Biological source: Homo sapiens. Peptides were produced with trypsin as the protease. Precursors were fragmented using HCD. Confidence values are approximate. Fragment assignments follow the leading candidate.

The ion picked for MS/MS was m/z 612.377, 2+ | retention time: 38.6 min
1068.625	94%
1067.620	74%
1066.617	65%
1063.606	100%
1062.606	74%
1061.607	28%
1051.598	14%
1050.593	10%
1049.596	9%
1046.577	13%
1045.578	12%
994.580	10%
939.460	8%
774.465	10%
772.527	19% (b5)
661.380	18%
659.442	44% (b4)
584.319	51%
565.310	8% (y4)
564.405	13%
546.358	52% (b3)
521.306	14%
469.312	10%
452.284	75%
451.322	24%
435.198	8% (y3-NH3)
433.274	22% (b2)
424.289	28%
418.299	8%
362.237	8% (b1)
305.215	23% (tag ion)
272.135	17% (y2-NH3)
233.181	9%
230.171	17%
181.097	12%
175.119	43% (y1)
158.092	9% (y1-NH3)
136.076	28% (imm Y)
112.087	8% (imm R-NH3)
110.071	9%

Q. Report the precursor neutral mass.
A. It is 1222.739 Da, since (m/z − 1.00728) × 2 gives that value.

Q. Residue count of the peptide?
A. The peptide is 8 residues long.

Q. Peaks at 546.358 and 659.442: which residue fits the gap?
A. The gap amounts to 113.084; the matching residue is leucine or isoleucine (L/I) at residue mass 113.084.

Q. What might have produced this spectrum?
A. [TMTpro]-GAIILYNR (secure, 99%)

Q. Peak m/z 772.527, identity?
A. m/z 772.527 represents b5, namely the first 5 residues (GAIIL), charge 1+.

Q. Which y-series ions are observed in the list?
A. y1 and y4.

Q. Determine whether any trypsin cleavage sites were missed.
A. Zero missed sites.

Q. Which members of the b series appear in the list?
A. b1, b2, b3, b4 and b5.